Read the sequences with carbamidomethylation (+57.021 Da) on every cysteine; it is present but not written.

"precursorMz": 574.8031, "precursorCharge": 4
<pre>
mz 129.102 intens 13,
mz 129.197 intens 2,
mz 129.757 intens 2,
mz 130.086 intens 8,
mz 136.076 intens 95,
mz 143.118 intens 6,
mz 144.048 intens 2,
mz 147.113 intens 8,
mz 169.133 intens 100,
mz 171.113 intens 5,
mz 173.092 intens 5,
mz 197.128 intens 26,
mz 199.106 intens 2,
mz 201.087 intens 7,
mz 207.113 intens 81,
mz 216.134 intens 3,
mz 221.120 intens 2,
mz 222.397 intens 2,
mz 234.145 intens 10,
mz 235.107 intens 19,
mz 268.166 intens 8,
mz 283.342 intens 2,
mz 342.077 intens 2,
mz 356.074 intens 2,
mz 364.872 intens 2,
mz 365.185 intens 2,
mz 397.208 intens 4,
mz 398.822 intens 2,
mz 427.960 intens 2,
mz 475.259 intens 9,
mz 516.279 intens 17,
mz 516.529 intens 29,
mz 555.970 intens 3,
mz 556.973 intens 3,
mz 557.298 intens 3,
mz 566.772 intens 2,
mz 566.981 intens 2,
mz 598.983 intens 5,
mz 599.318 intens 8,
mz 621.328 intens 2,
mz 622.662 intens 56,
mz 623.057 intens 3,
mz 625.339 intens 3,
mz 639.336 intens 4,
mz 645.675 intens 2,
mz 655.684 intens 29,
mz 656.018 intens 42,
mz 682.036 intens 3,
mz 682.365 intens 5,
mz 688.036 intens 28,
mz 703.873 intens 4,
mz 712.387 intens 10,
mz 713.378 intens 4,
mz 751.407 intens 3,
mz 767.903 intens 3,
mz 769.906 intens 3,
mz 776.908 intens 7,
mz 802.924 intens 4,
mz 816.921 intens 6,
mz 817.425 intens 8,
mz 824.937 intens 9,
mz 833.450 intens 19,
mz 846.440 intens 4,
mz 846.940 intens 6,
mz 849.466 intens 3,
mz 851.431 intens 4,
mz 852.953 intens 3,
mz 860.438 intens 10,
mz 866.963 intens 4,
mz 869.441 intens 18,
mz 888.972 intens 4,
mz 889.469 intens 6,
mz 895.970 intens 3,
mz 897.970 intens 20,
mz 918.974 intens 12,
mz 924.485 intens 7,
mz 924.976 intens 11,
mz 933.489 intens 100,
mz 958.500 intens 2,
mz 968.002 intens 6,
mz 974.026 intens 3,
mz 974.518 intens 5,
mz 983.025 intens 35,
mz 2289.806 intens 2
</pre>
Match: AYPVAELELRNVCRFIMSK
Probability correct: 0.99
Next best: none found
PTMs: only the fixed ones
Elemental formula: C102H166N28O28S2
Theoretical neutral mass: 2295.1868 Da
Precursor error: -1.5 ppm
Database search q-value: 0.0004
Order taken from the database: A1-Y2, L9-R14, F15-I16
Assigned peaks:
933.489 y(15)++
169.133 int(PV-CO)
136.076 imm. Y
207.113 a(2)
622.662 y(15)+++
656.018 y(16)+++ isotope
983.025 y(16)++
516.529 y(17)++++ isotope
655.684 y(16)+++
688.036 y(17)+++
197.128 int(PV)
897.970 y(14)++
235.107 b(2)
833.450 y(13)++
516.279 y(17)++++
129.102 y(1)-H2O
924.976 y(15)-NH3++
234.145 y(2)
712.387 y(11)++
475.259 y(11)+++
824.937 y(13)-NH3++
268.166 int(PVA)
147.113 y(1)
130.086 y(1)-NH3
599.318 y(14)+++ isotope
201.087 int(AE)
776.908 y(12)++
924.485 y(15)-H2O++
889.469 y(14)-H2O++ isotope
143.118 int(VA-CO)
974.518 y(16)-NH3++
598.983 y(14)+++
173.092 int(AE-CO)
171.113 int(VA)
888.972 y(14)-H2O++
639.336 int(PVAELE)
703.873 y(11)-NH3++
397.208 int(PVAE)
974.026 y(16)-H2O++
555.970 y(13)+++
767.903 y(12)-H2O++
625.339 y(5)
216.134 y(2)-H2O
365.185 y(3)

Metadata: Proteins were proteolysed with trypsin. Note that the data were acquired on Orbitrap Exploris 480 with HCD fragmentation.